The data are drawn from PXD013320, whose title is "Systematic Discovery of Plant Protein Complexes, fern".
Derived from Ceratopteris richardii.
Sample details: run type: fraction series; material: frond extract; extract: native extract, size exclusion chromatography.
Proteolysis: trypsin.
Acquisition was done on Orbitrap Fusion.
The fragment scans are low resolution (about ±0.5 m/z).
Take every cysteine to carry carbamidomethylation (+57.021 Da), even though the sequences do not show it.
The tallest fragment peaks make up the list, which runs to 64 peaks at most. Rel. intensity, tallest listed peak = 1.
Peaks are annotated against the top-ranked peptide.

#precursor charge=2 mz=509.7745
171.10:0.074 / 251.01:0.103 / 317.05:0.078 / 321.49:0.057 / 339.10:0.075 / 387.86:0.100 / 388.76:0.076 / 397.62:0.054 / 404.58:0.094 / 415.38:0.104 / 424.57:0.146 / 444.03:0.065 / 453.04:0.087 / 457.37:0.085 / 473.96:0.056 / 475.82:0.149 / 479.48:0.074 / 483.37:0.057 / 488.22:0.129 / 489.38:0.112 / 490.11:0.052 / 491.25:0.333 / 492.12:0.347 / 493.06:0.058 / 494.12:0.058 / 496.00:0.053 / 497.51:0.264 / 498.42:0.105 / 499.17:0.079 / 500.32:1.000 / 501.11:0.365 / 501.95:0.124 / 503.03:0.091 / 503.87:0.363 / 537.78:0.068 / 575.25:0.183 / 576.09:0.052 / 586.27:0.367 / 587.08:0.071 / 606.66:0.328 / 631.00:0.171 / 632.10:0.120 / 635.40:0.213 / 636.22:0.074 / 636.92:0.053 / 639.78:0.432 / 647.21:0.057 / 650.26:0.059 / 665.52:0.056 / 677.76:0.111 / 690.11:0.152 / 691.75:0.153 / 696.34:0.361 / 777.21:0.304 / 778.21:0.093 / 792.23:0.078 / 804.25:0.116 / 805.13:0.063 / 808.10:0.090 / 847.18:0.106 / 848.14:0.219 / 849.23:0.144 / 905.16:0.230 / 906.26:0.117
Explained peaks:
m/z 475.82: y4
m/z 575.25: y5 +V
m/z 690.11: y6 +D
m/z 777.21: y7 +S
m/z 848.14: y8 +A
m/z 424.57: y8^2
m/z 905.16: y9 +G
m/z 453.04: y9^2
m/z 444.03: b5
m/z 500.32: precursor-H2O^2
m/z 576.09: y5 isotope
m/z 778.21: y7 isotope
m/z 849.23: y8 isotope
m/z 906.26: y9 isotope
Assignment: LGASDVEVTK
Probability: 0.99
Lower-ranked matches: nothing close
Calculated mass: 1017.5342 Da | Error: +0.2 ppm | Explained intensity: 30% | Backbone bonds with an ion: 6 of 9 | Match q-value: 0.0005 | Protein match: NADP-dependent oxidoreductase domain-containing protein (KP509_06G005500, A0A8T2UD64) | Protein positions: 76-85 | Measured neutral mass: 1017.534 Da